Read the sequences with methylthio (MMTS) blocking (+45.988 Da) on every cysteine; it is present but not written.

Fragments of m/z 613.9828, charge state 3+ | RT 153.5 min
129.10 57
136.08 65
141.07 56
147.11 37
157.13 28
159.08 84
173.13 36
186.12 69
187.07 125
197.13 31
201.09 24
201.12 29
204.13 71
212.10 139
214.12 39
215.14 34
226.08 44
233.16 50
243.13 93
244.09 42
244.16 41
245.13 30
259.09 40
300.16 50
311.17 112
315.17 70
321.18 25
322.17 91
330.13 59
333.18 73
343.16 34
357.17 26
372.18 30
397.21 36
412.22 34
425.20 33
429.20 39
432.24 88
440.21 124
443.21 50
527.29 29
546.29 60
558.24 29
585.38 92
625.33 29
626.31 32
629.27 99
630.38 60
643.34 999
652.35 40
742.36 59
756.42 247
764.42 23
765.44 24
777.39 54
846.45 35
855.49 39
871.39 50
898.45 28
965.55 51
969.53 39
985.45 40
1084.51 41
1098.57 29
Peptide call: GEIEEAIENVLPNVEGK, firm
Mods: none
Calculated mass: 1838.9262 Da
Precursor error: +0.2 ppm
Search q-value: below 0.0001
Protein: Coatomer subunit beta' (SEC27, P41811)
Residues: 613-629
Residues whose order the peaks leave open: G1-E2
Fragment ions: [(129.10, "y1-H2O"), (147.11, "y1"), (159.08, "a2"), (186.12, "y2-H2O"), (187.07, "b2"), (201.09, "EA internal"), (204.13, "y2"), (212.10, "PN internal"), (214.12, "NV internal"), (215.14, "EI-CO internal"), (226.08, "EN-H2O internal"), (243.13, "EI internal"), (244.09, "EN internal"), (259.09, "EE internal"), (300.16, "b3"), (311.17, "PNV internal"), (315.17, "y3-H2O"), (322.17, "y6^2"), (330.13, "EEA internal"), (333.18, "y3"), (343.16, "ENV internal"), (357.17, "IEN internal"), (372.18, "EIE internal"), (429.20, "b4"), (432.24, "y4"), (440.21, "PNVE internal"), (443.21, "IEEA internal"), (546.29, "y5"), (558.24, "b5"), (625.33, "y6-H2O"), (626.31, "y6-NH3"), (629.27, "b6"), (643.34, "y6"), (742.36, "b7"), (756.42, "y7"), (855.49, "y8"), (969.53, "y9"), (985.45, "b9"), (1084.51, "b10"), (1098.57, "y10")]

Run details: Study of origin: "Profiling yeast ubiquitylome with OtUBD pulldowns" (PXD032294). Sample: Saccharomyces cerevisiae. Recorded for this sample: material: whole cell lysate, affinity pulldown eluate; medium: YPD; time: mid-exponential phase. Proteins were subjected to digestion with trypsin. Spectra were acquired on Q Exactive.